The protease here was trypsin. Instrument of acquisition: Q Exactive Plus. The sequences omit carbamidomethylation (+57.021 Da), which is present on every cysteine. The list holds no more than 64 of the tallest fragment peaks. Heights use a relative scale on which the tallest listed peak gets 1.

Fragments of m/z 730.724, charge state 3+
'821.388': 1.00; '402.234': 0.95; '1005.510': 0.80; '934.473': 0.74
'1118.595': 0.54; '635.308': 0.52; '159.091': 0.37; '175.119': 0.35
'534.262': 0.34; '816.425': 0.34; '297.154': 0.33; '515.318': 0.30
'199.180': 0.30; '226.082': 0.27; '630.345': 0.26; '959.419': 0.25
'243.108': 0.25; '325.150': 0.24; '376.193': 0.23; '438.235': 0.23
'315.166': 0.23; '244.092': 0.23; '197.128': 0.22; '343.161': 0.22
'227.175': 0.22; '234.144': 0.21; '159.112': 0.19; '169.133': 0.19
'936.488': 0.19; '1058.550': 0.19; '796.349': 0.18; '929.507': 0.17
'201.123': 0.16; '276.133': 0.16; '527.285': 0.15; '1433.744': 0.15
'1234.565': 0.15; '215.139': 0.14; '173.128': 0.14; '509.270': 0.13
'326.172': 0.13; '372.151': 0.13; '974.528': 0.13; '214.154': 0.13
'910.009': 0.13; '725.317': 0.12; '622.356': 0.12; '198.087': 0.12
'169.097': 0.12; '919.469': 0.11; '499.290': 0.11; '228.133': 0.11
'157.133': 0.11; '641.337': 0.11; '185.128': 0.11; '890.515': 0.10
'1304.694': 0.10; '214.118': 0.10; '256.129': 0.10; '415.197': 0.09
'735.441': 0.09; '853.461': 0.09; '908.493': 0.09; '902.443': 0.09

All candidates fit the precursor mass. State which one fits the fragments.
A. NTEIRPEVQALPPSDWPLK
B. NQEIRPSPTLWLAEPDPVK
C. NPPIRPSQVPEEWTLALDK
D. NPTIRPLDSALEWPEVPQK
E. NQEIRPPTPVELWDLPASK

NQEIRPPTPVELWDLPASK, option E.

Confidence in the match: near certain
Interpreted peaks:
159.091 → imm W
226.082 → b2-NH3
234.144 → y2
243.108 → b2
256.129 → int. PAS
326.172 → int. PVE
372.151 → b3
402.234 → y4
415.197 → int. LWD
515.318 → y5
630.345 → y6
641.337 → b5
816.425 → y7
853.461 → y15++
908.493 → a8
910.009 → y16++
919.469 → b8-NH3
929.507 → y8
936.488 → b8
974.528 → y17++
1058.550 → y9